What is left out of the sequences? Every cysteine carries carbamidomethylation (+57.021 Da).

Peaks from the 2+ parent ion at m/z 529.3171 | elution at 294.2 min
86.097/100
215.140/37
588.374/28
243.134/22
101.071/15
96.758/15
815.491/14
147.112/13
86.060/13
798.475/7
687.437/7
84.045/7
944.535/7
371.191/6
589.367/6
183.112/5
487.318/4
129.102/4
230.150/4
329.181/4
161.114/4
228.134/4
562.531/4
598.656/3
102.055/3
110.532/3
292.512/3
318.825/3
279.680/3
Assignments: {"L/I immonium": 86.097, "a2": 215.140, "y6": 588.374, "b2": 243.134, "Q immonium": 101.071, "y8": 815.491, "y1": 147.112, "y8-NH3": 798.475, "y7": 687.437, "E-H2O immonium": 84.045, "y9": 944.535, "b3": 371.191, "y5": 487.318, "y1-H2O": 129.102, "int QVT": 329.181, "int QV": 228.134, "E immonium": 102.055}
Candidate sequences:
1) IEQVTAGVIK [confident, 99%]
Elemental formula: C47H84N12O15; Calculated mass: 1056.6179 Da; Intensity explained: 81%; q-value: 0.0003; Source protein: Mitochondrial-processing peptidase subunit beta (TRIADDRAFT_63547, B3RIC4); Location: 426-435; Order not shown by the fragments: A6-I9

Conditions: The sample was prepared from Trichoplax sp. H2. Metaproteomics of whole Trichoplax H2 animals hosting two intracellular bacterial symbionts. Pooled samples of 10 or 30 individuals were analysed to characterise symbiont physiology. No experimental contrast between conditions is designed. Digestion enzyme: trypsin. The measurements used Q Exactive as the mass spectrometer and HCD for fragmentation.